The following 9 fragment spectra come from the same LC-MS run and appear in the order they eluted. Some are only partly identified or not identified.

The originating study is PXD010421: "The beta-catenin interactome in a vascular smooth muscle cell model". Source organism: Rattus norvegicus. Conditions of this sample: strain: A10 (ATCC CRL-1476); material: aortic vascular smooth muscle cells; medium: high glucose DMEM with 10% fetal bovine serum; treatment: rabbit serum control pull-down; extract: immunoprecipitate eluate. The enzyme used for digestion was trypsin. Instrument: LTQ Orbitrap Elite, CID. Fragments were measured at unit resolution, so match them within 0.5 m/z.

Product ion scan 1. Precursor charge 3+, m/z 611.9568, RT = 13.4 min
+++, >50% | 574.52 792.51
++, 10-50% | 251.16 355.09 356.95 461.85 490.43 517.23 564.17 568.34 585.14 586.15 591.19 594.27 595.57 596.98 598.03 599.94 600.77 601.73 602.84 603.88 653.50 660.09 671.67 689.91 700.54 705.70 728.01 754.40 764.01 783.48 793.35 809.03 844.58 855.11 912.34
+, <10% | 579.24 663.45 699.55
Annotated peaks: y6 (653.50), y7 +T (754.40), y9^2 +PA (461.85), y12^2 +C[+57.0215]E[+57.0215]E (699.55), y13^2 +G (728.01), y14^2 +E (792.51), y15^3 +H (574.52), b2 +IH (251.16), b6 (783.48), b7 +E (912.34), b10^2 +PAT (591.19), b11^2 +H (660.09), b14^2 +NAL (809.03), b15^2 +A (844.58), b5-18 (579.24)
Putative peptide: IHEGC[+57.0215]E[+57.0215]EPATHNALAK 45%; alternatively IHEGC[+57.0215]EE[+57.0215]PATHNALAK 20%; alternatively IHE[+57.0215]GC[+57.0215]EEPATHNALAK 5%; alternatively another sequence or form 30%
Precursor neutral mass: 1832.849 Da

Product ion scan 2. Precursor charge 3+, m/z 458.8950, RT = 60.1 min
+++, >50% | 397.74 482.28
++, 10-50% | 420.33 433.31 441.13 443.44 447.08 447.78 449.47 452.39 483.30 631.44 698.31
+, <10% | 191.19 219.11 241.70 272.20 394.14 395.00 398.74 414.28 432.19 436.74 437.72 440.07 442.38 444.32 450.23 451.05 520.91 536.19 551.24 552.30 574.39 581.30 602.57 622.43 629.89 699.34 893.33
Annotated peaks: y2 +PR (272.20), y4 +PI (482.28), y4^2 (241.70), y5 +V (581.30), y10^2 (574.39), y12^2 +GG (631.44), b8^2 (397.74), b9 +V (893.33), b9^2 (447.08), y4+i (483.30)
Putative peptide: IGGNEGIDVPIPR plus a calcium ion in place of two protons (+37.947 Da), site not determined 90%
Precursor neutral mass: 1373.663 Da

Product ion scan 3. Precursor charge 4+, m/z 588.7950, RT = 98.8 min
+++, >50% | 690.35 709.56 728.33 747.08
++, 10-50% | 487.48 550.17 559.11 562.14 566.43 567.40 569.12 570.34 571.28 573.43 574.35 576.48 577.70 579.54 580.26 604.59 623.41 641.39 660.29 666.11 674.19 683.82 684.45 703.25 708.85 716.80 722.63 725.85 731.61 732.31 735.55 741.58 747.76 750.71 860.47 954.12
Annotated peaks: nothing assigned
Putative peptide: none found
Precursor neutral mass: 2351.151 Da

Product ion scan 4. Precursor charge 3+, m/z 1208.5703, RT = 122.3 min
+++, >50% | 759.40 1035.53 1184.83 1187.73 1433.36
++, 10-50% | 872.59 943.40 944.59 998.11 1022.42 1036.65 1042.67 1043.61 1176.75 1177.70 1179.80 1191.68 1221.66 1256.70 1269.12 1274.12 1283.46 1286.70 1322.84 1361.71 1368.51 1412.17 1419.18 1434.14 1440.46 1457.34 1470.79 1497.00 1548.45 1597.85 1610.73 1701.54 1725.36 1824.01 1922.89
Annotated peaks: nothing assigned
Putative peptide: no reliable match
Precursor neutral mass: 3622.689 Da

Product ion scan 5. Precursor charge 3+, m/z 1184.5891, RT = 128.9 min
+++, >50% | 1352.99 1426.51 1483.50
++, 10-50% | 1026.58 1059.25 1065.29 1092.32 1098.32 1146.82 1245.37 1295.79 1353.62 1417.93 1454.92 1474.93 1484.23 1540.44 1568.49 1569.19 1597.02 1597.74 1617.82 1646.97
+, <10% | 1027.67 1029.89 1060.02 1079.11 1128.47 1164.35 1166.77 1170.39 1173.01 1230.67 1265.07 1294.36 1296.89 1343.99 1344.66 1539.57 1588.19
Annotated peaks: nothing assigned
Putative peptide: no peptide assigned
Precursor neutral mass: 3550.745 Da

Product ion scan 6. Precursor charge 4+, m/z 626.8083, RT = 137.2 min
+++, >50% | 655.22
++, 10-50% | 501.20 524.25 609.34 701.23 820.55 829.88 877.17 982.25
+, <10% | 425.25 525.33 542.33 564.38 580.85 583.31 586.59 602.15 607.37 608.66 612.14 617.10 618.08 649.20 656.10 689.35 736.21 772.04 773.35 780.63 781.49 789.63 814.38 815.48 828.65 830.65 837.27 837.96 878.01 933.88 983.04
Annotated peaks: y5 (701.23), y6 +L (814.38), y13^2 (820.55), y14^2 +L (877.17), y16^2 +PI (982.25), b6 (542.33), b13^2 (689.35), b5-18 (425.25), b6-18 (524.25), y6+i (815.48)
Putative peptide: QGLSGVPILSEEELSLLDEFYK plus a calcium ion in place of two protons (+37.947 Da), site not determined 40%; alternatively another sequence or form 60%
Precursor neutral mass: 2503.204 Da

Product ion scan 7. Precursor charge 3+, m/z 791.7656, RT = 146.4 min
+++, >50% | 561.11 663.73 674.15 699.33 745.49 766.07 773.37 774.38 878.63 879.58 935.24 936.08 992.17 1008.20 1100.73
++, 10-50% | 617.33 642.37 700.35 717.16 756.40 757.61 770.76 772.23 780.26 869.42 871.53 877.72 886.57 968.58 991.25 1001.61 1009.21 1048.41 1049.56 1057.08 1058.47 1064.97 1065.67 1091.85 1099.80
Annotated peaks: y6 (642.37), y7 +G (699.33), y10 +YAD (1048.41), y14^2 (745.49), b5 (561.11), b19^2 (1008.20), y7+i (700.35), y10+i (1049.56)
Putative peptide: [+57.0215]-TAAFLLPILSQIYADGPGEALR 60%; alternatively TAAFLLPILSQIYADGPGE[+57.0215]ALR 5%; alternatively another sequence or form 35%
Precursor neutral mass: 2372.275 Da

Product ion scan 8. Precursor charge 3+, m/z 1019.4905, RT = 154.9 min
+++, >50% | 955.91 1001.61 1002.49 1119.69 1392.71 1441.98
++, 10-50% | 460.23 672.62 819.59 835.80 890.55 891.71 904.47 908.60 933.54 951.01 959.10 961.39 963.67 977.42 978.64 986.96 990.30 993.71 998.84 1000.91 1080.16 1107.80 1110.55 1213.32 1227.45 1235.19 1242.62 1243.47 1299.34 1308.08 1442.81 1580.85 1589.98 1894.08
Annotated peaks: y4 (460.23), y6 +VI (672.62), y7 +F (819.59), y8 +A (890.55), y15 (1589.98)
Putative peptide: EISFDTM[+15.9949]QQELQIGADDVEAFVIDAVR selected as M+1 20%; alternatively EISFDTM[+15.9949]Q[+0.9840]QELQIGADDVEAFVIDAVR 15%; alternatively EISFDTM[+15.9949]QQ[+0.9840]ELQIGADDVEAFVIDAVR 10%; alternatively EISFDTM[+15.9949]QQELQ[+0.9840]IGADDVEAFVIDAVR 10%; alternatively another sequence or form 45%
Precursor neutral mass: 3055.450 Da (M+1 peak)

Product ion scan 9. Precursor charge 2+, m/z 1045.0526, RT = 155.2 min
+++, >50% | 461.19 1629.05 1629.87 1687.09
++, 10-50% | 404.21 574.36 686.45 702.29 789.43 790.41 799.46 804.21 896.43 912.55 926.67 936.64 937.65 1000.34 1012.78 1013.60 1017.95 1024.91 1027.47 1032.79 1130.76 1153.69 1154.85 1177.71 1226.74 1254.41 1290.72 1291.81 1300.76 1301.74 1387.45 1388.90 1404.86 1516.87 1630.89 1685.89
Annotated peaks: y3 +PC[+57.0215]K (404.21), y4 +G (461.19), y5 +I (574.36), y7 +SQ (789.43), y8 +F (936.64), y10 +QL (1177.71), y11 +L (1290.72), y13 +LI (1516.87), b6 (686.45), b7 +I (799.46), b8 +L (912.55), b10 +QL (1153.69), b11 +F (1300.76), b14 +SQI (1629.05), b15 +G (1685.89), y6 or y12^2 (702.29), y7+i (790.41), y8+i (937.65), y11+i (1291.81), b11+i (1301.74)
Putative peptide: [+57.0215]-DVTEALILQLFSQIGPC[+57.0215]K 70%; alternatively another sequence or form 30%
Precursor neutral mass: 2088.091 Da